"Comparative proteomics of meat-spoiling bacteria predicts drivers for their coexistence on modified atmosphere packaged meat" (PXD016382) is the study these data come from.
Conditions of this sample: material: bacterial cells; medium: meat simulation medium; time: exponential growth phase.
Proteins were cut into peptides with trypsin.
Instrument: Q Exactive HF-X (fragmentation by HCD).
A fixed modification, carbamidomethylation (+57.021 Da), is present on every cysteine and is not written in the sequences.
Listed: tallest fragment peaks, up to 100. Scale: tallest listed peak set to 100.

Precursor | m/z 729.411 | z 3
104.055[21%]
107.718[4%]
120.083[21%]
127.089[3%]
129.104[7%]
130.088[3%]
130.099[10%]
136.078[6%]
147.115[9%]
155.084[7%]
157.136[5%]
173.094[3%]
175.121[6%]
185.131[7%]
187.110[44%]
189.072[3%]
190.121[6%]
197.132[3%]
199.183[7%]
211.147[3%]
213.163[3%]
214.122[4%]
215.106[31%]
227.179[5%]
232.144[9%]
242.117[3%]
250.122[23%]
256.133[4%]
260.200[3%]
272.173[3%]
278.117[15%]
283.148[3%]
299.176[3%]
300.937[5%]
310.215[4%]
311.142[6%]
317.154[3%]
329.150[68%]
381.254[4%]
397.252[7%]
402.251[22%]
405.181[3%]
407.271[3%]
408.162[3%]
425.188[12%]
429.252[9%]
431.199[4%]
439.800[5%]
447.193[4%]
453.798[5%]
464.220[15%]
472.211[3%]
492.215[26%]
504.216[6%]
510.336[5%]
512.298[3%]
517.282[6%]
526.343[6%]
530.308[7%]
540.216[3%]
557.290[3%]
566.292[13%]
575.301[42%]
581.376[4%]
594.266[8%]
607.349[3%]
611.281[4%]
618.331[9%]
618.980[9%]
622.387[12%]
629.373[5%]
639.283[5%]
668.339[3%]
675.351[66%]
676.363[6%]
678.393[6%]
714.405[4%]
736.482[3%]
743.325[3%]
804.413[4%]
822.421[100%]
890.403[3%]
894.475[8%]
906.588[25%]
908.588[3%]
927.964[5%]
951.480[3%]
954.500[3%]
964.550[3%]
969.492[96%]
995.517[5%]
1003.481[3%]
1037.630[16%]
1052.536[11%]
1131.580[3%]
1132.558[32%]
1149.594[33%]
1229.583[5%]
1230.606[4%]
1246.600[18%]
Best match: IGQKVPLLGMPGTTDAAEFIK 99%
Modifications: none; Share of listed intensity explained: 26%; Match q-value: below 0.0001; Species: Carnobacterium divergens; Neutral mass: 2185.211 Da; Residues whose order the peaks leave open: I1-Q3, K4-V5, P6-L7, L8-G9, T14-D15, A17-E18
Matched peaks:
M immonium: 104.055
F immonium: 120.083
y1-18: 129.104
y1-17: 130.088
y1: 147.115
internal-PGT: 256.133
y2: 260.200
b3: 299.176
internal-VPL: 310.215
internal-PLLG: 381.254
y3: 407.271
b9^2: 453.798
internal-PGTTD: 472.211
internal-PLLGM: 512.298
b5: 526.343
y11-18^2: 566.292
y11^2: 575.301
y5: 607.349
y6: 678.393
b7: 736.482
y8: 894.475
b9: 906.588
y9: 995.517
b10: 1037.630
y10: 1052.536
y11-18: 1131.580
y11-17: 1132.558
y11: 1149.594